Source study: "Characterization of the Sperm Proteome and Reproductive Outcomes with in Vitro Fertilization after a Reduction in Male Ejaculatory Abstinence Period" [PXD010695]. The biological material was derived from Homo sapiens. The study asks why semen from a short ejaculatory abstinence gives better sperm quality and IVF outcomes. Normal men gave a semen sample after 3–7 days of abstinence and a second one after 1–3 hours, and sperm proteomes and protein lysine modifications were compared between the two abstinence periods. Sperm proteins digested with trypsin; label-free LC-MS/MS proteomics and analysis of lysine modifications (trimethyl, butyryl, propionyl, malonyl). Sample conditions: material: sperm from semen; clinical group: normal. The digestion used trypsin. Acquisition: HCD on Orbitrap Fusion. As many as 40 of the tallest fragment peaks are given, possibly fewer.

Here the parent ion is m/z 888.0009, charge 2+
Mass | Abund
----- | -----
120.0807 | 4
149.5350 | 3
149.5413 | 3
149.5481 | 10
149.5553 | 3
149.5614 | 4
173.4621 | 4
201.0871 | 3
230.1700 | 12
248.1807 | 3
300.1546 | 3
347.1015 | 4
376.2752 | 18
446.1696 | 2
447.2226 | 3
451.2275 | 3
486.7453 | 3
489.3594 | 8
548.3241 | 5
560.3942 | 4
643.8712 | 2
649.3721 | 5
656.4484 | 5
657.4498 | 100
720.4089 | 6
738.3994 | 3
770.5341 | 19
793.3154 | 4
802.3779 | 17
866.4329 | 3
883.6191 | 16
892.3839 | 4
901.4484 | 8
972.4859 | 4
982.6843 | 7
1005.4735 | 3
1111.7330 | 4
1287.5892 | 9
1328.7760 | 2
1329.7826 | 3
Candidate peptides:
#1 FGLEGC[Carbamidomethyl]EVLIPALK[TMT6plex] | 99%
PTMs: carbamidomethylation on C6 and a TMT 6/10/11-plex tag on K14
Precursor mass error: -1.7 ppm
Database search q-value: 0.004
From protein: 2-oxoglutarate dehydrogenase complex component E1 (OGDH, Q02218)
Organism: Homo sapiens
Precursor neutral mass: 1773.987 Da
Order taken from the database: F1-E4, G5-C6
Assigned peaks: 376.2752 = y1, 489.3594 = y2, 560.3942 = y3, 657.4498 = y4, 770.5341 = y5, 883.6191 = y6, 982.6843 = y7, 1111.7330 = y8, 1328.7760 = y10, 447.2226 = b4, 793.3154 = b7, 892.3839 = b8, 1005.4735 = b9, 720.4089 = y11-H2O++, 300.1546 = internal GLE, 347.1015 = internal EGC[Carbamidomethyl], 446.1696 = internal GC[Carbamidomethyl]EV, 120.0807 = imm(F), 230.1700 = cleaved tag, 1329.7826 = y10 M+1